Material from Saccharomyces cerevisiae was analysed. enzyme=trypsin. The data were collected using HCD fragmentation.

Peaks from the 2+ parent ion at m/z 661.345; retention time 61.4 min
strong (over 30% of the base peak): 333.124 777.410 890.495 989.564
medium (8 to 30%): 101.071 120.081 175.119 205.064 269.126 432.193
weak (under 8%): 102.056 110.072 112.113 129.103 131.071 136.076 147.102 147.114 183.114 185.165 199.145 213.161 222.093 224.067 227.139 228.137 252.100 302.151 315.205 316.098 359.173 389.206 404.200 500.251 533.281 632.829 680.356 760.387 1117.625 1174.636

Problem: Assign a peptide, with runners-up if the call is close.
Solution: M[Oxidation]GQVLPFNMIR, 0.99

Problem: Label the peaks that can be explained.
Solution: 777.41 = y6, 890.50 = y7, 989.56 = y8, 333.12 = b3, 101.07 = immonium Q, 120.08 = immonium F, 205.06 = b2, 432.19 = b4, 175.12 = y1, 269.13 = b3-CH4SO, 316.10 = b3-NH3, 404.20 = a4, 185.17 = int(VL-CO), 213.16 = int(VL), 760.39 = y6-NH3, 359.17 = int(PFN), 1174.64 = y10, 680.36 = y5, 389.21 = y6++, 1117.63 = y9, 533.28 = y4, 228.14 = int(QV)